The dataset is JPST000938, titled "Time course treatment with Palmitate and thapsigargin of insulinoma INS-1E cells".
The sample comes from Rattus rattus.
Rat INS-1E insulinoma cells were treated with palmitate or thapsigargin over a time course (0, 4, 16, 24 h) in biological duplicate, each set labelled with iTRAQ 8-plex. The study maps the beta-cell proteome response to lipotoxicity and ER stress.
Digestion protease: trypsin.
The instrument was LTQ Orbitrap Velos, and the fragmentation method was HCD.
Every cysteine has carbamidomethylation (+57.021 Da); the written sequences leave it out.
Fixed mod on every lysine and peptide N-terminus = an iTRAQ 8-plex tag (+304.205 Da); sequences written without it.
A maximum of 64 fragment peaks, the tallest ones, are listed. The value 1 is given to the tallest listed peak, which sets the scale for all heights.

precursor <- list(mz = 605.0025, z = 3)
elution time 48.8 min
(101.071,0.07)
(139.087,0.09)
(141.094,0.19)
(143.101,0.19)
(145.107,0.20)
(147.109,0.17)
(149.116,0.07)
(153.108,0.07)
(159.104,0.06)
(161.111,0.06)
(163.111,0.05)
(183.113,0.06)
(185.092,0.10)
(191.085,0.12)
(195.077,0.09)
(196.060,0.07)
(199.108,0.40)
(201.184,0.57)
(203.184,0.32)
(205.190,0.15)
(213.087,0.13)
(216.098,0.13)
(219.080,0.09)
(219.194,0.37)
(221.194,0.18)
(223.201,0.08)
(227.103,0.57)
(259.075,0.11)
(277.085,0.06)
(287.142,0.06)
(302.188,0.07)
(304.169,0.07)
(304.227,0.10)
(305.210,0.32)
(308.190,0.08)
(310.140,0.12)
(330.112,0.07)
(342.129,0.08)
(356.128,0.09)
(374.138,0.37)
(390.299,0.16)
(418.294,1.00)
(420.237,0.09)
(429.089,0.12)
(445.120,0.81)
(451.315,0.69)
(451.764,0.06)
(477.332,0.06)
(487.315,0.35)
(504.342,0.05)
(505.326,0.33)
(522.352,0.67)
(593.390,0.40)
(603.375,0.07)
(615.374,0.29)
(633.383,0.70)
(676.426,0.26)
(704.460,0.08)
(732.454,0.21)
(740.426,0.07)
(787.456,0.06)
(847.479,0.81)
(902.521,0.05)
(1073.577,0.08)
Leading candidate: LSQVDPEM[Oxidation]AAK
Conf.: confident, 99%
Next best: none close
Modifications: oxidation on M8
Formula: C64[13C]14H133N19[15N]2O25S
Calculated monoisotopic mass: 1811.9913 Da
Mass error: -3.1 ppm
Intensity explained: 65%
Cleavages seen: 9 of 10
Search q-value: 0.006
Source protein: tRNA dimethylallyltransferase (Trit1, D4A175)
Position in protein: 180-190
Observed mass: 1811.986 Da
Fragment ions: 451.315 y1, 522.352 y2, 593.390 y3, 740.426 y4, 418.294 b1, 505.326 b2, 633.383 b3, 732.454 b4, 847.479 b5, 1073.577 b7, 504.342 y2-H2O, 676.426 y4-CH4SO, 902.521 y6-CH4SO, 487.315 b2-H2O, 615.374 b3-H2O, 390.299 a1, 477.332 a2, 704.460 a4, 185.092 int DP-CO, 191.085 int M[Oxidation]A-CO, 199.108 int PE-CO, 213.087 int DP, 216.098 int SQ, 219.080 int M[Oxidation]A, 227.103 int PE, 259.075 int EM[Oxidation]-H2O, 277.085 int EM[Oxidation], 342.129 int DPE, 356.128 int PEM[Oxidation]-H2O, 374.138 int PEM[Oxidation], 101.071 Q immonium, 305.210 tag ion